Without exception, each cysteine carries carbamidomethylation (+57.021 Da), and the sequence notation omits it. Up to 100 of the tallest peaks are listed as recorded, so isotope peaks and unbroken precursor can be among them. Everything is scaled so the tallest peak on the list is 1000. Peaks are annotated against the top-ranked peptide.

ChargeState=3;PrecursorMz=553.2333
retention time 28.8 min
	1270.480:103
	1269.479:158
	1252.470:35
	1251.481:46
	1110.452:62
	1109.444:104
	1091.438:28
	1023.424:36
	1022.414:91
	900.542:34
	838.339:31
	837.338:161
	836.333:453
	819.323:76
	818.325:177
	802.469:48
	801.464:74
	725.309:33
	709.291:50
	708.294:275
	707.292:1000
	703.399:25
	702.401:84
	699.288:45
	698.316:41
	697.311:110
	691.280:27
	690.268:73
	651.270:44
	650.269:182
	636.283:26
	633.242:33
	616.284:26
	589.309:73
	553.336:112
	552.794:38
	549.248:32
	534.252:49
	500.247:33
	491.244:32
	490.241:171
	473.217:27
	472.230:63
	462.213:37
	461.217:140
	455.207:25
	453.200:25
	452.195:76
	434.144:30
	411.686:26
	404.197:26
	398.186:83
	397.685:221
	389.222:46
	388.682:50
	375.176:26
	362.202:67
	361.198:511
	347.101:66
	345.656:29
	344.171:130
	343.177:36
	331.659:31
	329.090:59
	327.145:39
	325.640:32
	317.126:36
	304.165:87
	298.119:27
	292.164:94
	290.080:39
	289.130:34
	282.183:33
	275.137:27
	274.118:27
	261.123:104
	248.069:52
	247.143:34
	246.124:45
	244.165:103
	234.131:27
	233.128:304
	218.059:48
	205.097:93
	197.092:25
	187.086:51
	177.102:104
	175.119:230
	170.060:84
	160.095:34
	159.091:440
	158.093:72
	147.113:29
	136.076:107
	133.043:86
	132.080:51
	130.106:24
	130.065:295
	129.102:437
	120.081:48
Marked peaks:
- 175.12: y1 +R
- 361.20: y2 +W
- 490.24: y3 +E
- 650.27: y4 +C
- 325.64: y4^2+
- 707.29: y5 +G
- 836.33: y6 +E
- 1022.41: y7 +W
- 1109.44: y8 +S
- 1269.48: y9 +C
- 699.29: y10^2+ +K
- 261.12: b2 +PY
- 549.25: b4 +KC
- 636.28: b5 +S
- 411.69: b6^2+ +W
- 158.09: y1-NH3
- 344.17: y2-NH3
- 472.23: y3-H2O
- 473.22: y3-NH3
- 633.24: y4-NH3
- 317.13: y4-NH3^2+
- 690.27: y5-NH3
- 818.33: y6-H2O
- 1091.44: y8-H2O
- 233.13: a2
- 218.06: GC internal
- 246.12: SW-CO internal
- 248.07: CS internal
- 274.12: SW internal
- 289.13: KC internal
- 290.08: CE internal
- 292.16: YK internal
- 329.09: EGC-H2O internal
- 347.10: EGC internal
- 452.20: YKC internal
- 133.04: imm C(cam)
- 136.08: imm Y
- 159.09: imm W
- 160.10: imm W M+1
- 234.13: a2 M+1
- 362.20: y2 M+1
- 453.20: YKC internal M+1
- 491.24: y3 M+1
- 651.27: y4 M+1
- 708.29: y5 M+1
- 709.29: y5 M+2
- 819.32: y6-H2O M+1
- 837.34: y6 M+1
- 838.34: y6 M+2
- 1023.42: y7 M+1
- 1110.45: y8 M+1
- 1270.48: y9 M+1
Possible identities:
#1 PYKCSWEGCEWR | 99%
Elemental formula: C73H100N20O21S2; Mass error: -2.0 ppm; Matched intensity: 66%; Observed mass: 1656.678 Da

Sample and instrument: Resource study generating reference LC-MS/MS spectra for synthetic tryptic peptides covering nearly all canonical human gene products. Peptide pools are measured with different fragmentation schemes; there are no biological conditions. Recorded for this sample: run type: standard. Frag. method: HCD. Source: synthetic peptides.